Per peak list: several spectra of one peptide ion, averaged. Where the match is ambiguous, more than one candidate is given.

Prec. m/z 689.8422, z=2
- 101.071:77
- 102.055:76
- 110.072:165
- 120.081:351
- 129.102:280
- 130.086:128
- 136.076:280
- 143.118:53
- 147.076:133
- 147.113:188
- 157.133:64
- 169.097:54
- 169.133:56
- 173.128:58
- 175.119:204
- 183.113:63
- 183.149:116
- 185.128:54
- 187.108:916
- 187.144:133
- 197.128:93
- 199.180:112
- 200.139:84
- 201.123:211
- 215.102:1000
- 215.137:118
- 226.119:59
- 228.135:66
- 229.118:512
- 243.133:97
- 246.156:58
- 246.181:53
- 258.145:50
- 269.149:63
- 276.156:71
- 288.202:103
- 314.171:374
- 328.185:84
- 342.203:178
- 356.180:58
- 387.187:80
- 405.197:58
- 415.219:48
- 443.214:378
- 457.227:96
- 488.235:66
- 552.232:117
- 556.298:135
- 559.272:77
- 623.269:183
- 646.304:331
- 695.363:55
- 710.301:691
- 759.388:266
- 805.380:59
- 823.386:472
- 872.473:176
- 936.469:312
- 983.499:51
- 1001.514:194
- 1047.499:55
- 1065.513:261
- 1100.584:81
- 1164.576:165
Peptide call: DVVELISAM[Oxidation]EEK
How sure: firm, 99%
PTMs: oxidation on M9
Formula: C58H99N13O23S
Monoisotopic mass: 1377.6697 Da
Backbone bonds with an ion: 10 of 11
From protein: Large ribosomal subunit protein bL12 (rplL, P0A7K2)
Residues whose order the peaks leave open: D1-V2
Assignments: imm. E at 102.055; y1-H2O at 129.102; y1-NH3 at 130.086; y1 at 147.113; int. IS-CO at 173.128; int. IS-H2O at 183.113; a2 at 187.108; int. IS at 201.123; b2 at 215.102; int. EL-CO at 215.137; int. VE at 229.118; int. EL at 243.133; y2-H2O at 258.145; y2 at 276.156; b3 at 314.171; int. VVE at 328.185; int. VEL at 342.203; y3-H2O at 387.187; y3 at 405.197; a4 at 415.219; b4 at 443.214; y4-CH4SO at 488.235; y4 at 552.232; b5 at 556.298; y5-CH4SO at 559.272; y5 at 623.269; y6-CH4SO at 646.304; y6 at 710.301; y7-CH4SO at 759.388; y7-H2O at 805.380; y7 at 823.386; y8-CH4SO at 872.473; y8 at 936.469; y9-CH4SO at 1001.514; y9-H2O at 1047.499; y9 at 1065.513; y10-CH4SO at 1100.584; y10 at 1164.576

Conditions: Taxonomy: Escherichia coli. For these spectra the fragmentation method was HCD.